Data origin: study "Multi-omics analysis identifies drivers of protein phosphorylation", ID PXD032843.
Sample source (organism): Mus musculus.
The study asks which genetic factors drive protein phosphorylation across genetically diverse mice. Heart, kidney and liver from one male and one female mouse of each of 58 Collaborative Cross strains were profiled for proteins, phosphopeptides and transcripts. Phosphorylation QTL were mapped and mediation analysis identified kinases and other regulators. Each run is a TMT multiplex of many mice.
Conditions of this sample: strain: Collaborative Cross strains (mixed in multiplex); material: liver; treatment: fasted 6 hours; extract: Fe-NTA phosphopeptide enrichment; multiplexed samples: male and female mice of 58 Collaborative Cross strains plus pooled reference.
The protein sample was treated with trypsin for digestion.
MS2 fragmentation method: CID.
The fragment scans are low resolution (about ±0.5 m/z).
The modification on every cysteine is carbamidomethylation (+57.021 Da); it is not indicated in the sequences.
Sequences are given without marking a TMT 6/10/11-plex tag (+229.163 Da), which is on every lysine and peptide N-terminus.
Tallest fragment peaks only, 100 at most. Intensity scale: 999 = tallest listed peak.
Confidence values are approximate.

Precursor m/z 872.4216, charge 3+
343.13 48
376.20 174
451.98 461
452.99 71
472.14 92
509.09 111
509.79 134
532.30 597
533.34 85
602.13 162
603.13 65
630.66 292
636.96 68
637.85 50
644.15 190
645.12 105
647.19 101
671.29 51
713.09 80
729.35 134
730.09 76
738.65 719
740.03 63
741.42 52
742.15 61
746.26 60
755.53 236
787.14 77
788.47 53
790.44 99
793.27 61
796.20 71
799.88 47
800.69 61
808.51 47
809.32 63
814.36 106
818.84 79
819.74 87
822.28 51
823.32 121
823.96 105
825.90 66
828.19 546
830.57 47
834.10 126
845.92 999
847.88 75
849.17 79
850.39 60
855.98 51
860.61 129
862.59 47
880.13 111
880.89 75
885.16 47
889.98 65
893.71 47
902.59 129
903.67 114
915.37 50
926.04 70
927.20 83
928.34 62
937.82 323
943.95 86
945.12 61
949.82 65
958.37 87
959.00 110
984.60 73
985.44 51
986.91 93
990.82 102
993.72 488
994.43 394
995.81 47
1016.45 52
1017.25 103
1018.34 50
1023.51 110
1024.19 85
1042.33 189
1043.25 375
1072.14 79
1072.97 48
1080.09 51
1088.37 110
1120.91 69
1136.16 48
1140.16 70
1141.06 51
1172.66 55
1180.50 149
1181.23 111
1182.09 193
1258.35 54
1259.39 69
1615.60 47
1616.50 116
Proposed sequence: LEGDS[Phospho]DVDSELEDRVDGVK
ID confidence: 75%
Next best: LEGDSDVDS[Phospho]ELEDRVDGVK - 25%
Protein: Unconventional myosin-XVIIIa (Myo18a, Q9JMH9)
Protein's organism: Mus musculus
Precursor neutral mass: 2614.243 Da
Assignments for the first candidate: 376.20 [y1 +K] | 532.30 [y3 +GV] | 647.19 [y4 +D] | 746.26 [y5 +V] | 902.59 [y6 +R] | 451.98 [y6²⁺] | 630.66 [y9²⁺ +LED] | 738.65 [y11²⁺ +SE] | 845.92 [y13²⁺ +VD] | 986.91 [y15²⁺ +S[Phospho]D] | 343.13 [b1 +L] | 472.14 [b2 +E] | 644.15 [b4 +GD] | 799.88 [b12²⁺] | 937.82 [y15-H3PO4²⁺] | 1023.51 [y17-H3PO4²⁺] | 793.27 [b5-H2O] | 828.19 [b6-H3PO4] | 1615.60 [b13-H3PO4] | 808.51 [b13-H3PO4²⁺] | 993.72 [b16-H3PO4²⁺] | 729.35 [y5-NH3 or y11-H2O²⁺] | 1042.33 [b16²⁺ or b8-H3PO4] | 533.34 [y3 M+1] | 645.12 [b4 M+1]